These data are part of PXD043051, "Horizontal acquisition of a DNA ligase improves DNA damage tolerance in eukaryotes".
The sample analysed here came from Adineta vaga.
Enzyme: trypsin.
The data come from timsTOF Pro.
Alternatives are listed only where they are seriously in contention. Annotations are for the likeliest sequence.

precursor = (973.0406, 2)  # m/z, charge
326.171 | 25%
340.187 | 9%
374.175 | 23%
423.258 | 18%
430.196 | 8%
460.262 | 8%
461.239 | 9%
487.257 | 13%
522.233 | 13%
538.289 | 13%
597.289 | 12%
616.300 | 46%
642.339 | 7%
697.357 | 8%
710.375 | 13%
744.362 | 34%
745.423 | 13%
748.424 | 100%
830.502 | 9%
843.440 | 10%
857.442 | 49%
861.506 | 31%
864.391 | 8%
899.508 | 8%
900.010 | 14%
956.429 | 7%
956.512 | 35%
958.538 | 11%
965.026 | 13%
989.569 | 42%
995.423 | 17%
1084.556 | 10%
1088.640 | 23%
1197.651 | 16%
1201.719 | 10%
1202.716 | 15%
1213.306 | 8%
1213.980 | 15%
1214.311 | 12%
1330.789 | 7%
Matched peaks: 326.17 -> int. PLD, 340.19 -> int. PEL, 374.18 -> b3, 423.26 -> y3, 487.26 -> b4, 538.29 -> y4, 597.29 -> int. PELEQ, 616.30 -> b5, 710.38 -> int. PELEQL, 744.36 -> b6, 748.42 -> y6, 857.44 -> b7, 861.51 -> y7, 899.51 -> y15++, 900.01 -> y15++ 13C, 956.51 -> b8, 989.57 -> y8, 1084.56 -> b9, 1088.64 -> y9, 1197.65 -> b10, 1201.72 -> y10, 1202.72 -> y10 13C
Best match: FPELEQLVQLPLDYLK
P(correct): 0.99
Also possible: n/a
Modifications: none
Mass error: +3.0 ppm
Matched intensity: 75%
Bonds covered: 11 of 15
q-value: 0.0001